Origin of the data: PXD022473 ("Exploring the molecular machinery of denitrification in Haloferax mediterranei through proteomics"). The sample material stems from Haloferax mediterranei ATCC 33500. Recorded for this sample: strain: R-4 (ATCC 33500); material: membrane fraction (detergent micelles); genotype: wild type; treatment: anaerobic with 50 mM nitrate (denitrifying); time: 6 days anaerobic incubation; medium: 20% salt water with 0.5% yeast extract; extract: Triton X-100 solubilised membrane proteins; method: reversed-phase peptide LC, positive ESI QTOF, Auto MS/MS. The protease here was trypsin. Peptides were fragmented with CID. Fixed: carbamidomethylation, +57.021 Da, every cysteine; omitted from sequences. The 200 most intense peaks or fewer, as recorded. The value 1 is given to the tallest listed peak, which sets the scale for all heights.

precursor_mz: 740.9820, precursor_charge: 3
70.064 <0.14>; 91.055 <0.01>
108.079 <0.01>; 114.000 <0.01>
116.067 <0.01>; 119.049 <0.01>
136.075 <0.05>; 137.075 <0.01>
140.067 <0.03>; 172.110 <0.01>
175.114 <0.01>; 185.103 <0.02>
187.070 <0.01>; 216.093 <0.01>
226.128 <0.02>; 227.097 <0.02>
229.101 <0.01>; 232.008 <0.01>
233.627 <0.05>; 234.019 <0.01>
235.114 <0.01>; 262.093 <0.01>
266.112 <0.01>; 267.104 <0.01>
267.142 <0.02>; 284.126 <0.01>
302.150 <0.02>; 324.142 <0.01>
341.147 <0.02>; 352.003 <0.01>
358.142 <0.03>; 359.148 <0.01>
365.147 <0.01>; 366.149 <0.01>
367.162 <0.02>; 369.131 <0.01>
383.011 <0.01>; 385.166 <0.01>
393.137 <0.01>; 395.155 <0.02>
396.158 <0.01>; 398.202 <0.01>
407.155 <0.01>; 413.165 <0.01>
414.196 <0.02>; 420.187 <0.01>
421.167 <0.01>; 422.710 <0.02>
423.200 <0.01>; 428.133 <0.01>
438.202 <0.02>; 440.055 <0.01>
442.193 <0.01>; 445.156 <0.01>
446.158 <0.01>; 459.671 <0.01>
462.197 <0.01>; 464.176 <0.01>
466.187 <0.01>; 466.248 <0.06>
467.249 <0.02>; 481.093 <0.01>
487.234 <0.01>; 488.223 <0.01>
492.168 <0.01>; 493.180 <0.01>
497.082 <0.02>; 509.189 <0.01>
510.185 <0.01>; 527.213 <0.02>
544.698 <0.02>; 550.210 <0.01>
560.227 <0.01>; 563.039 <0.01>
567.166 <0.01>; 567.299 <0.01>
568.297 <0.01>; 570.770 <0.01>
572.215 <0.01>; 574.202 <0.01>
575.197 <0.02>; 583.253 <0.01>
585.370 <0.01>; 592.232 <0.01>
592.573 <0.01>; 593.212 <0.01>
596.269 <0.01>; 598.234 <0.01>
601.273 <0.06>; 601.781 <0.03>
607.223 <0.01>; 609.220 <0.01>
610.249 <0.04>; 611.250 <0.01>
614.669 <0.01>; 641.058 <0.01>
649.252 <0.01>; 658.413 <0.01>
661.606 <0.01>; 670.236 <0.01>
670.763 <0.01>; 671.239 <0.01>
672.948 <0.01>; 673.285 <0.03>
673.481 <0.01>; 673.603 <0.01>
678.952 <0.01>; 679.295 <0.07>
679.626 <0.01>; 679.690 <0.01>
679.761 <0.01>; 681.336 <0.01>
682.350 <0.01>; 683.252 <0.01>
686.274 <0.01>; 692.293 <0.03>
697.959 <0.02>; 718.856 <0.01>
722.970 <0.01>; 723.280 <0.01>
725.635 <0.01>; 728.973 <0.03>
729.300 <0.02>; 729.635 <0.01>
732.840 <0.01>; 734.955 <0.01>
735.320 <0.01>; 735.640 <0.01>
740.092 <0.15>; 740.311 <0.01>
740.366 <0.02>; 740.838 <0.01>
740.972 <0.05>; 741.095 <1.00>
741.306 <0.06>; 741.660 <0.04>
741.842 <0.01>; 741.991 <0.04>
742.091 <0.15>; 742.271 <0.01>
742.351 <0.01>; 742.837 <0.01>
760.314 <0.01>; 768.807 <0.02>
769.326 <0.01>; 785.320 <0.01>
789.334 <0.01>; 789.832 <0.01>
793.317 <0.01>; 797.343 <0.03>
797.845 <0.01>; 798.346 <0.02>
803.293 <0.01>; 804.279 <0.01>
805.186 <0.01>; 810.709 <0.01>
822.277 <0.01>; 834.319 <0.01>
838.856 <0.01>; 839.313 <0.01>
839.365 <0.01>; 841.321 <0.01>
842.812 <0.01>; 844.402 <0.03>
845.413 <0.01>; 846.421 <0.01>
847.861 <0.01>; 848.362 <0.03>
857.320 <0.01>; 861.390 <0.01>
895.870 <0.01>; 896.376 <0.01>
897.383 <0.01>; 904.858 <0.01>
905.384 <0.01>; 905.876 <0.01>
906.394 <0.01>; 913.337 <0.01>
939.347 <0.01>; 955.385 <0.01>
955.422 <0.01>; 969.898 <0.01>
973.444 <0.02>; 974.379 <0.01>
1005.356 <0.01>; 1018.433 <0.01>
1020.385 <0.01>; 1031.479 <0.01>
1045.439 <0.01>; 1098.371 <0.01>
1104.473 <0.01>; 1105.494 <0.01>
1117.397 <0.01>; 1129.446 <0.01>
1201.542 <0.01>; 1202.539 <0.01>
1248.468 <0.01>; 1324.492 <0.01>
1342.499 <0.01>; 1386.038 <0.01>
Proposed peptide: EGPENTGGDYPMEYNTPHGR (0.99)
PTMs: none | Precursor mass error: +2.9 ppm | Share of listed intensity explained: 29% | Cleavages seen: 15 of 19 | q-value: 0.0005 | Observed mass: 2219.924 Da | Order not shown by the fragments: G7-D9, H18-R20
Peak identities:
185.103  y3(2+)
466.248  y4
233.627  y4(2+)
567.299  y5
681.336  y6
844.402  y7
422.710  y7(2+)
973.444  y8
487.234  y8(2+)
1104.473  y9
1201.542  y10
601.273  y10(2+)
797.343  y14(2+)
847.861  y15(2+)
678.952  y18(3+)
697.959  y19(3+)
187.070  b2
284.126  b3
413.165  b4
527.213  b5
857.320  b9
1020.385  b10
1248.468  b12
414.196  y7-17(2+)
955.422  y8-18
760.314  y13-17(2+)
838.856  y15-18(2+)
839.365  y15-17(2+)
895.870  y16-18(2+)
896.376  y16-17(2+)
266.112  b3-18
395.155  b4-18
509.189  b5-18
510.185  b5-17
610.249  b6-18
839.313  b9-18
740.972  parent(3+)
229.101  int PM
358.142  int PME
393.137  int GGDY
407.155  int EYN
442.193  int PENT
70.064  Imm-P
136.075  Imm-Y
359.148  int PME iso1
396.158  b4-18 iso1
467.249  y4 iso1
568.297  y5 iso1
611.250  b6-18 iso1
741.306  parent(3+) iso1
797.845  y14(2+) iso1
798.346  y14(2+) iso2
845.413  y7 iso1
846.421  y7 iso2
848.362  y15(2+) iso1
1202.539  y10 iso1